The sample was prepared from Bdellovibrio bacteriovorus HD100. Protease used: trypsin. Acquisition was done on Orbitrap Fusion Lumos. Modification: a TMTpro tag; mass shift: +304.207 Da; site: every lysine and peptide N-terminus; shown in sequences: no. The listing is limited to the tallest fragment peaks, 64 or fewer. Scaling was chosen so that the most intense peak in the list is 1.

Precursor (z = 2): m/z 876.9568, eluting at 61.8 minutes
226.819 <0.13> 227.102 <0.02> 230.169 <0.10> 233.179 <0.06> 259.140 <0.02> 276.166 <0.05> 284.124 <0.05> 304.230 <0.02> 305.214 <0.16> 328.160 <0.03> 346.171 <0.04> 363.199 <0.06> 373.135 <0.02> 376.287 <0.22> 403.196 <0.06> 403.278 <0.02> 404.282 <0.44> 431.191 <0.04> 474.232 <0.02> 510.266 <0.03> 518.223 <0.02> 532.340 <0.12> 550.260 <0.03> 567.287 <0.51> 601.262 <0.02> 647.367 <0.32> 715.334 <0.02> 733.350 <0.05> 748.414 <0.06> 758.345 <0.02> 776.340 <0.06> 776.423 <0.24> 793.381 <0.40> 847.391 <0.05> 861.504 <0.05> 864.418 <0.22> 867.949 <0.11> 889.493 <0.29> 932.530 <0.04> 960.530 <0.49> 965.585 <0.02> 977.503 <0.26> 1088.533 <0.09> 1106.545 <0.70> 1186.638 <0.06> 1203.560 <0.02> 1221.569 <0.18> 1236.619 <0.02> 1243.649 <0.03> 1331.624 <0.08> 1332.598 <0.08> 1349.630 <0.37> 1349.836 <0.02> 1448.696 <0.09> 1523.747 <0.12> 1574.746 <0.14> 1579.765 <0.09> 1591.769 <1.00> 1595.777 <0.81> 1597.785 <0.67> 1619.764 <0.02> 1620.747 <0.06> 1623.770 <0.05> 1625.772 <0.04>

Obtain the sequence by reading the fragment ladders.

The precursor ion at m/z 876.9568 carries charge 2+, so its neutral mass is 1751.899 Da.

The y series is read from the C-terminus and starts from water plus a proton (19.018):
y2 276.166: +257.148 = a gap that may be R + T (this step gives no order)
y3 363.199: +87.033 = S
y4 510.266: +147.067 = F
y5 567.287: +57.021 = G
y7 793.381: +226.094 = a gap that may be E + P (this step gives no order)
y8 864.418: +71.037 = A
y9 977.503: +113.085 = L/I
y10 1106.545: +129.042 = E
y11 1221.569: +115.024 = D
y12 1349.630: +128.061 = Q
Taking the last y ion from MH+ leaves 403.28 = V with the terminal +304.21

In the b series, reading runs from the N-terminus and begins at a proton (1.007):
b1 404.282: +403.275 = V with the terminal +304.21
b2 532.340: +128.058 = Q
b3 647.367: +115.027 = D
b5 889.493: +242.126 = a gap that may be E + L/I (this step gives no order)
b6 960.530: +71.037 = A
b? 1243.649: +283.119 = a gap that may be P + W (this step gives no order)

Together the steps give VQDELA<226.094>GFS<257.148>, with each open stretch written as its mass. Read L as L or I.

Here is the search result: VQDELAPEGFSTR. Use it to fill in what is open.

Gap 226.094 -> PE (226.095)
Gap 257.148 -> TR (257.149)
Total: 1751.901 Da calculated, 1751.899 Da from the precursor.

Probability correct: 99%
Ions assigned: [(276.166, "y2"), (363.199, "y3"), (510.266, "y4"), (567.287, "y5"), (793.381, "y7"), (864.418, "y8"), (977.503, "y9"), (1106.545, "y10"), (1221.569, "y11"), (1349.630, "y12"), (404.282, "b1"), (532.340, "b2"), (647.367, "b3"), (889.493, "b5"), (960.530, "b6"), (1243.649, "b9"), (259.140, "y2-NH3"), (346.171, "y3-NH3"), (550.260, "y5-NH3"), (847.391, "y8-NH3"), (1088.533, "y10-H2O"), (1203.560, "y11-H2O"), (1331.624, "y12-H2O"), (1332.598, "y12-NH3"), (376.287, "a1"), (932.530, "a6"), (867.949, "precursor-H2O²⁺"), (227.102, "int PE"), (284.124, "int PEG"), (373.135, "int QDE"), (431.191, "int PEGF"), (518.223, "int PEGFS"), (305.214, "whole tag")]